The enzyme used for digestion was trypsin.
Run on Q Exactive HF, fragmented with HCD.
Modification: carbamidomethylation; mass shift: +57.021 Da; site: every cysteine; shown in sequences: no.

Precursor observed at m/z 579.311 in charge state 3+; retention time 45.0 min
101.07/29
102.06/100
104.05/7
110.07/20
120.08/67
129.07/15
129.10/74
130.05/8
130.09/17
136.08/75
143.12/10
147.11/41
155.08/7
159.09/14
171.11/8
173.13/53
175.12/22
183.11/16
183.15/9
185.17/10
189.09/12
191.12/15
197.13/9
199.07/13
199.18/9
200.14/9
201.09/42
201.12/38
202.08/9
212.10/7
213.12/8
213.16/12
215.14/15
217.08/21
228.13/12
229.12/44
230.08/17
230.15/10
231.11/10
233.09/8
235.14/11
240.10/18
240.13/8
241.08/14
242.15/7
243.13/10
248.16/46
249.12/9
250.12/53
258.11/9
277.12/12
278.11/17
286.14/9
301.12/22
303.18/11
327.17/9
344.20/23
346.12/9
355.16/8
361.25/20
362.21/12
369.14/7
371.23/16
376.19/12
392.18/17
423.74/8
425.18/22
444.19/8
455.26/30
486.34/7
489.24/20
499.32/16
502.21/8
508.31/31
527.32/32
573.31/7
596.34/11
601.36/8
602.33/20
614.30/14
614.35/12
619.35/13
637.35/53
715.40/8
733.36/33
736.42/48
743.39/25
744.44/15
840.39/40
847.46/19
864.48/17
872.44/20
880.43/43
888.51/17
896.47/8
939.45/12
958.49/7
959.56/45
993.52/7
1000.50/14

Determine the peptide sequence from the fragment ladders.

The precursor ion at m/z 579.311 carries charge 3+, so its neutral mass is 1734.911 Da.

y ions, from the C-terminus, starting at water plus a proton (19.018):
y1 147.11: +128.09 = K
y2 248.16: +101.05 = T
y3 361.25: +113.09 = L/I
y4 508.31: +147.06 = F
y5 637.35: +129.04 = E
y6 736.42: +99.07 = V
y7 864.48: +128.06 = Q
y8 993.52: +129.04 = E
From the final y ion to the whole peptide (MH+): 742.40 = residues not identified by this step

b series, N-terminal residue first, counted from a proton (1.007):
b? 371.23: +370.22 = residues not identified by this step
b? 527.32: +156.09 = a gap that may be R, or G + V (this step gives no order)
b? 614.35: +87.03 = S
b? 743.39: +129.04 = E
b? 872.44: +129.05 = E
b? 1000.50: +128.06 = Q

From these steps alone: <370.22><156.09>SEEQVEFLTK. Leu and Ile weigh the same, so both are written L.

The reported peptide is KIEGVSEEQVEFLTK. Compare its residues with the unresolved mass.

KIE accounts for the 370.22 gap (calc. 370.222).
GV accounts for the 156.09 gap (calc. 156.090).
Peptide mass: 1734.904 Da (calculated).

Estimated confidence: almost certain
Peak assignments: 101.07: imm(Q); 102.06: imm(E); 120.08: imm(F); 129.10: y1-H2O; 130.09: y1-NH3; 147.11: y1; 230.15: y2-H2O; 248.16: y2; 286.14: EGV internal; 344.20: FLT-H2O internal; 346.12: SEE internal; 361.25: y3; 362.21: FLT internal; 371.23: b3; 376.19: VEF internal; 423.74: y7-H2O++; 499.32: a5; 508.31: y4; 527.32: b5; 573.31: parent-H2O+++; 596.34: b6-H2O; 614.35: b6; 619.35: y5-H2O; 637.35: y5; 715.40: a7; 736.42: y6; 743.39: b7; 847.46: y7-NH3; 864.48: y7; 872.44: b8; 993.52: y8; 1000.50: b9